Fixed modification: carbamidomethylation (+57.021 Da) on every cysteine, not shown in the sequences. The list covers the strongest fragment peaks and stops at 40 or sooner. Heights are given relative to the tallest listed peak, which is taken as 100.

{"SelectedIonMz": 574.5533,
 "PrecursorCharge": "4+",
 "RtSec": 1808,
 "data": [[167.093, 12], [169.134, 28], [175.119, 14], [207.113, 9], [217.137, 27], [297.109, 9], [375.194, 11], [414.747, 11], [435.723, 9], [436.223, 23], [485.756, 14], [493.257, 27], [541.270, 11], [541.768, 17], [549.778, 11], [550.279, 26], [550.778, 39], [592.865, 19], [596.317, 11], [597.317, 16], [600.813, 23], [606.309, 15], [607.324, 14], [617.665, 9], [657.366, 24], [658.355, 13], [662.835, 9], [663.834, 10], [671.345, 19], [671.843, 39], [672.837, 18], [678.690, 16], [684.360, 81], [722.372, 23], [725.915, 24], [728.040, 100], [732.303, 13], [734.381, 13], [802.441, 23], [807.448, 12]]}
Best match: IMAEREDHELLRPVTTTQR
Probability: 90%
PTMs: none; Calculated mass: 2294.1801 Da; Matched intensity: 35%; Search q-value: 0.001; Stretches of unproven order: A3-E4, R5-D7, H8-E9, L10-R12, P13-Q18
Peak assignments: 728.040 -> y18+++, 684.360 -> y17+++, 217.137 -> a2, 725.915 -> y12++, 802.441 -> y7, 592.865 -> y10++, 175.119 -> y1, 617.665 -> y15+++

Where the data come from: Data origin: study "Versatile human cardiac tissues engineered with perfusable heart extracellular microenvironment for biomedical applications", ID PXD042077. This sample is of Sus scrofa domesticus origin. Porcine hearts decellularized and processed to ECM hydrogel; bottom-up proteomics digestion; LC-MS/MS on Q Exactive HF. Sample conditions: material: decellularized heart extracellular matrix hydrogel. Proteins were cut into peptides with trypsin. Mass spectrometer: Q Exactive HF. Fragmentation method: HCD.